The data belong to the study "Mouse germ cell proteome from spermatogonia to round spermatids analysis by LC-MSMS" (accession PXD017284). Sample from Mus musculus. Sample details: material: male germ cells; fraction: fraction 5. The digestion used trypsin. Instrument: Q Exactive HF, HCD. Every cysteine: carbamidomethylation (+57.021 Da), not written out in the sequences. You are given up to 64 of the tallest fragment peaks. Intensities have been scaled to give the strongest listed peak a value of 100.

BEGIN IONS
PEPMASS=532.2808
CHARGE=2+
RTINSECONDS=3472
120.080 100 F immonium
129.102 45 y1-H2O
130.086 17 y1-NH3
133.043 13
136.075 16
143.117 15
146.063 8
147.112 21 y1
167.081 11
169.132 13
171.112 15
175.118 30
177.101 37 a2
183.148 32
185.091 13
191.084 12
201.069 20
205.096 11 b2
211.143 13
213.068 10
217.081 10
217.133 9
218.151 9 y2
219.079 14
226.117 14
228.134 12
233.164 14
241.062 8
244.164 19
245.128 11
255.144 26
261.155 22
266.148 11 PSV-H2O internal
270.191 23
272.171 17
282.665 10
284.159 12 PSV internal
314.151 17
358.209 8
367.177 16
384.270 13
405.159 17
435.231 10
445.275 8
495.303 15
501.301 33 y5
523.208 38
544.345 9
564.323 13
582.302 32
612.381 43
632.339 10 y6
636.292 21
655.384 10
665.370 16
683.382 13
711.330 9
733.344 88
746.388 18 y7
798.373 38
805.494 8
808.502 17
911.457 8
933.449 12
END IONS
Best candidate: GFINMPSVAK
Confidence in the match: 0.99
Alternative assignments: none close
Monoisotopic mass: 1062.5532 Da
Mass error: -5.8 ppm
Matched intensity: 26%
Bond coverage: 6 of 9
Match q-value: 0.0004